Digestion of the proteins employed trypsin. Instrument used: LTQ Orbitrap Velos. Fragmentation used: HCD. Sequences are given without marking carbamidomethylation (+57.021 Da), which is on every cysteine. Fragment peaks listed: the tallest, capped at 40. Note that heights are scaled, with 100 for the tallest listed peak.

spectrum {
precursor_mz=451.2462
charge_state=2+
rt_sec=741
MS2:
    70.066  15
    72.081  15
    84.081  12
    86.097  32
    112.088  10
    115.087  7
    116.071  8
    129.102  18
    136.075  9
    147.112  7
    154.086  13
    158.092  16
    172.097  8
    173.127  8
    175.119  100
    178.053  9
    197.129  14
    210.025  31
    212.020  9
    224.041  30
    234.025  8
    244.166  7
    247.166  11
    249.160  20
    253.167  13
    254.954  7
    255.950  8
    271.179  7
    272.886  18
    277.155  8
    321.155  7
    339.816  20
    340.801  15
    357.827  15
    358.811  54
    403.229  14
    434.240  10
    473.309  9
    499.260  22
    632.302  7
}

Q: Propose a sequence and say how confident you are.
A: LRNDVER (85%) or another sequence or form (15%)

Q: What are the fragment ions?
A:
immonium V: 72.081
immonium L/I: 86.097
immonium R-NH3: 112.088
y1-NH3: 158.092
y1: 175.119
b2-NH3: 253.167
y3: 403.229
b4: 499.260
y5: 632.302

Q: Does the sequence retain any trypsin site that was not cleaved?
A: Missed sites: 1, after R2.

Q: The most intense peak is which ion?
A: The peak at m/z 175.119 belongs to y1, i.e. the last residue (R), charge 1+.

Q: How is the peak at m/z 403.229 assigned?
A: The peak at m/z 403.229 belongs to y3, i.e. the last 3 residues (VER), charge 1+.